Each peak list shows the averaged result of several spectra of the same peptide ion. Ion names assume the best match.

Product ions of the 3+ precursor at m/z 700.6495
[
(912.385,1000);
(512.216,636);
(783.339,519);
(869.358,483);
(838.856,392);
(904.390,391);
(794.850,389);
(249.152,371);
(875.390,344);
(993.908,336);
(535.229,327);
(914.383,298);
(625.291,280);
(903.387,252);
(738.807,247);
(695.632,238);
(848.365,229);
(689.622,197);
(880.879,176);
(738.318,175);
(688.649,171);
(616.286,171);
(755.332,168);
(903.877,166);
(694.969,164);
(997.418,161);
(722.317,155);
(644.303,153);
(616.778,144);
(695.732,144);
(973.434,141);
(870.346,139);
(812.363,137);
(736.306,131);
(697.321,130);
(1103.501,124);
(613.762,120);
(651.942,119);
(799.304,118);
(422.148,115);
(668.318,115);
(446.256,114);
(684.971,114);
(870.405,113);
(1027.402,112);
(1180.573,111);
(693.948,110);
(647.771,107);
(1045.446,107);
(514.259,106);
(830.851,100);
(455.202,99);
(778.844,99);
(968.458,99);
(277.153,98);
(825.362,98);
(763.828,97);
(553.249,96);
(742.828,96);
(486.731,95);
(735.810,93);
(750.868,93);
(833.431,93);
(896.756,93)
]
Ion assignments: 249.152 [a2]; 277.153 [b2]; 422.148 [internal YEE]; 455.202 [y4]; 486.731 [b8 2+]; 512.216 [y5]; 535.229 [b4]; 616.286 [b10 2+]; 616.778 [b10 2+ isotope]; 625.291 [y6]; 694.969 [precursor-NH3 3+]; 697.321 [internal PKDPMQ]; 736.306 [y7-H2O]; 738.318 [b12 2+]; 738.807 [b12 2+ isotope]; 783.339 [y14 2+]; 794.850 [b13 2+]; 838.856 [y15-H2O 2+]; 869.358 [y8]; 875.390 [b7]; 903.387 [y16-H2O 2+]; 903.877 [y16-NH3 2+]; 912.385 [y16 2+]; 993.908 [y17 2+]; 997.418 [y9]; 1103.501 [b9]
Best hit: LYEEPKDPMQDELGNQGH
ID confidence: 99%
Modified residues: none | Monoisotopic mass: 2098.9266 Da | Intensity explained: 58% | Backbone bonds with an ion: 10 of 17 | Residues the ladder does not order: P5-D7, D11-E12, N15-H18

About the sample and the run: Derived from Zea mays. Fragmentation by CID.